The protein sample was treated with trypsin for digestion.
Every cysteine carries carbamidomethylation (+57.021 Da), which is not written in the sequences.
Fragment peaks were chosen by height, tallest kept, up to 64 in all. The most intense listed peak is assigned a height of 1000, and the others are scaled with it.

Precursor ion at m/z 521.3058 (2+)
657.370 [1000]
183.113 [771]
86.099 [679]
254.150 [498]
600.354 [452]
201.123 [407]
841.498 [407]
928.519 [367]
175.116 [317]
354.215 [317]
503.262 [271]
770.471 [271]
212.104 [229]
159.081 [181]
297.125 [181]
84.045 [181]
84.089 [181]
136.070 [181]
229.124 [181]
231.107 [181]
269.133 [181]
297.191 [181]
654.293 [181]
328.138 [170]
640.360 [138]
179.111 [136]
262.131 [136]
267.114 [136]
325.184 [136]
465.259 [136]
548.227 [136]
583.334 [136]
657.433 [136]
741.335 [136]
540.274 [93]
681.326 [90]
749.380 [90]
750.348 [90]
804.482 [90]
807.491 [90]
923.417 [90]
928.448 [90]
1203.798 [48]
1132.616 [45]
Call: ISALGPGGLTR
Probability: 99%
Alternatives: -
Modified residues: none | Molecular formula: C45H80N14O14 | Calculated monoisotopic mass: 1040.5978 Da | Precursor error: -0.8 ppm | Neutral mass: 1040.597 Da
Peak identities:
86.099 a(1)
175.116 y(1)
183.113 b(2)-H2O
201.123 b(2)
212.104 internal-GPG
254.150 b(3)-H2O
325.184 internal-LGPG
583.334 y(6)-NH3
600.354 y(6)
640.360 y(7)-NH3
657.370 y(7)
770.471 y(8)
841.498 y(9)
928.519 y(10)